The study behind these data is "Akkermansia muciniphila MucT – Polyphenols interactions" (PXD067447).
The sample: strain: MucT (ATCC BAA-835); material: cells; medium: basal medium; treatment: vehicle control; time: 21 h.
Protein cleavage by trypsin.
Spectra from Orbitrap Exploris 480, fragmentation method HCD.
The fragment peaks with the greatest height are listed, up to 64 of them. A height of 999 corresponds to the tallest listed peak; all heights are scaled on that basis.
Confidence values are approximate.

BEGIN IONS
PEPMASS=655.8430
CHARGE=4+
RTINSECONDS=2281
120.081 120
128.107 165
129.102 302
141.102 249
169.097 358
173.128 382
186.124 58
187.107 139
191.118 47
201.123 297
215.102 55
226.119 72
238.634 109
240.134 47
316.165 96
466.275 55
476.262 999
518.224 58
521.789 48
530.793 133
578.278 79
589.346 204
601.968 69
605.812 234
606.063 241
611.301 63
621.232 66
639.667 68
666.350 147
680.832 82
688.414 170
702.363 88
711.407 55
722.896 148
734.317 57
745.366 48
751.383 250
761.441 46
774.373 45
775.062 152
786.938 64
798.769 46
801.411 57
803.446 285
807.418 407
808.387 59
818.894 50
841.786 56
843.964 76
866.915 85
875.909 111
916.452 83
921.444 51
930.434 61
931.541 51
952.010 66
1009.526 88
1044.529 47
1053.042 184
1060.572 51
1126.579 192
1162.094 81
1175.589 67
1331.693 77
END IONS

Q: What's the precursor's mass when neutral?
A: Evaluating 4 × (m/z − 1.00728) gives 2619.343 Da.

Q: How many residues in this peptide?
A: Number of residues: 24.

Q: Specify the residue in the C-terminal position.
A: Arginine, i.e. R.

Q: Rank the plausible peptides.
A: VTPAFSDCINKLGVDEKDVIPFGR
Reliability: 0.99
Not ruled out: none found

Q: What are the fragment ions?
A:
  476.262 y4
  807.418 y22+++
  173.128 a2
  169.097 int. PA
  201.123 b2
  803.446 y7
  751.383 y20+++
  141.102 int. PA-CO
  606.063 y22++++ iso1
  605.812 y22++++
  589.346 y5
  1126.579 y20++
  1053.042 y19++
  688.414 y6
  775.062 y21+++
  722.896 y13++
  666.350 y12++
  187.107 int. VD-CO
  530.793 y9++
  120.081 immonium F
  238.634 y4++
  316.165 int. PAF
  1009.526 y18++
  702.363 y19+++
  1162.094 y21++
  1331.693 y12
  843.964 y15++
  1175.589 y10
  621.232 int. PAFSDC
  952.010 y17++
  786.938 y14++
  518.224 int. PAFSD
  215.102 int. VD
  466.275 y8++
  931.541 y8
  1060.572 y9
  521.789 y9-H2O++
  1044.529 y19-NH3++